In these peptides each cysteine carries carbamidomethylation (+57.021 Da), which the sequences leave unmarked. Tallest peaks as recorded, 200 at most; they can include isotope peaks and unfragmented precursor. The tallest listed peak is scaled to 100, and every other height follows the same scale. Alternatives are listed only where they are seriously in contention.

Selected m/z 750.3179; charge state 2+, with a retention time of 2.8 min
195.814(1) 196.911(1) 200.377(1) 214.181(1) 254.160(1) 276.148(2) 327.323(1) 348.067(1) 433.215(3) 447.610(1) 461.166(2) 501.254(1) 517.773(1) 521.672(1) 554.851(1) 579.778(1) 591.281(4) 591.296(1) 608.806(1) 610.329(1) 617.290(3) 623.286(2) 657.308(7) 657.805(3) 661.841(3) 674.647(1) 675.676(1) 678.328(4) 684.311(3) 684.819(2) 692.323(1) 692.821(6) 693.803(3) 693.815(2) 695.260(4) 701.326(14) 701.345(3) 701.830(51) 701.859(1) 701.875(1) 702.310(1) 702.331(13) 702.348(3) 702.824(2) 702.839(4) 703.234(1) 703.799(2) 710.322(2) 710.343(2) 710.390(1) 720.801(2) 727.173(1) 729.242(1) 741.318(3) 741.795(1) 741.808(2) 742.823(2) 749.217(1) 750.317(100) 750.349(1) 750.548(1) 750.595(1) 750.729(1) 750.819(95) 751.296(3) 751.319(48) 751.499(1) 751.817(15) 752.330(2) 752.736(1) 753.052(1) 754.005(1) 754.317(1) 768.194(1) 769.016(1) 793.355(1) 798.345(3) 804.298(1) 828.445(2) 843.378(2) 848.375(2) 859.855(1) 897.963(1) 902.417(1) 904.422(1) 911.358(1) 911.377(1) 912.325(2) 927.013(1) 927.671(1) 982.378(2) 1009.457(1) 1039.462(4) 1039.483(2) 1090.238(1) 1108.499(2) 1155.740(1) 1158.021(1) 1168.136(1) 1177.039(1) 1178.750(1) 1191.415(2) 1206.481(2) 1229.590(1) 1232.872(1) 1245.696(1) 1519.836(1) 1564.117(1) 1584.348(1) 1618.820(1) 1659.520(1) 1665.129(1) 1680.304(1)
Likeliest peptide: RHS[Phospho]HSHSPMSTR, probability 0.95
Modified residues: phosphorylation on S3 | Elemental formula: C56H91N24O21PS | Monoisotopic mass: 1498.6249 Da | Mass error: -2.4 ppm | Measured neutral mass: 1498.621 Da | Stretches of unproven order: R1-H2, S5-H6, P8-R12
Ions assigned: 591.296 (y5) | 678.328 (y6) | 902.417 (y8) | 1039.483 (y9) | 1206.481 (y10) | 461.166 (b3) | 1108.499 (y10-H3PO4) | 623.286 (y11-H3PO4++) | 1039.462 (b9-H3PO4) | 741.318 (precursor-H2O++) | 741.808 (precursor-NH3++)

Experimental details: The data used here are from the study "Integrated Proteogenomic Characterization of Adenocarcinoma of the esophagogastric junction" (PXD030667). The sample originates from Homo sapiens. The protein sample was treated with trypsin for digestion. Run on autoflex.